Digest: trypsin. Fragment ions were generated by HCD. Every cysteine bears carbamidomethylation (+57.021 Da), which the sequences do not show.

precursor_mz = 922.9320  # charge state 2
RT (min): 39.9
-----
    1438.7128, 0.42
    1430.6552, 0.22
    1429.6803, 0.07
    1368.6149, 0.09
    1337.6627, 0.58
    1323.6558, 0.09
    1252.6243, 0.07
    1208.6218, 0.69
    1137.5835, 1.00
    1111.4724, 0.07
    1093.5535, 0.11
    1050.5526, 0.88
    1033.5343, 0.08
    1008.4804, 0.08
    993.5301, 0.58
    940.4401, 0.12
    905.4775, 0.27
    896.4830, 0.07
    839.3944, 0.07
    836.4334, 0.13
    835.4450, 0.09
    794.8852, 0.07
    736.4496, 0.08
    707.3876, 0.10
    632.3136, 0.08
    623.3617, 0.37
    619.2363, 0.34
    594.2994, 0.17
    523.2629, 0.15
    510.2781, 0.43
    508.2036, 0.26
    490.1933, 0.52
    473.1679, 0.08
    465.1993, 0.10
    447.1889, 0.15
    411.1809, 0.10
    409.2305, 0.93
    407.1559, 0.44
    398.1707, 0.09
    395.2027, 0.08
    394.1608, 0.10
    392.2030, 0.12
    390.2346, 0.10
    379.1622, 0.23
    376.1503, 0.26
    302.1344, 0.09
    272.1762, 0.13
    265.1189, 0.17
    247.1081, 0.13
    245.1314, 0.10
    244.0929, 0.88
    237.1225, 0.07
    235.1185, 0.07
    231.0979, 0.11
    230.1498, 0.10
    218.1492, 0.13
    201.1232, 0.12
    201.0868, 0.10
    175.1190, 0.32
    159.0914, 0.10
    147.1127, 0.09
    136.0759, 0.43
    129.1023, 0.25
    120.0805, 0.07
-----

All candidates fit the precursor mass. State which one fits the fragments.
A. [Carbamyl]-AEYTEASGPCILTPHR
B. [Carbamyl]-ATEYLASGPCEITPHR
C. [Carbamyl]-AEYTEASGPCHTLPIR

A, peptide [Carbamyl]-AEYTEASGPCILTPHR. How many b and y ions does each candidate match? 15 for A, 6 for B and 12 for C.

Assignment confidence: confident, 99%
Ion assignments: 175.1190 -> y1, 409.2305 -> y3, 510.2781 -> y4, 623.3617 -> y5, 736.4496 -> y6, 896.4830 -> y7, 993.5301 -> y8, 1050.5526 -> y9, 1137.5835 -> y10, 1208.6218 -> y11, 1337.6627 -> y12, 1438.7128 -> y13, 244.0929 -> b2, 407.1559 -> b3, 508.2036 -> b4, 392.2030 -> y3-NH3, 1033.5343 -> y9-NH3, 490.1933 -> b4-H2O, 619.2363 -> b5-H2O, 379.1622 -> a3, 201.0868 -> int. EA, 231.0979 -> int. TE, 235.1185 -> int. PH, 237.1225 -> int. YT-CO, 247.1081 -> int. YT-H2O, 265.1189 -> int. YT, 302.1344 -> int. TEA, 376.1503 -> int. EYT-H2O, 394.1608 -> int. EYT, 465.1993 -> int. YTEA, 136.0759 -> Imm-Y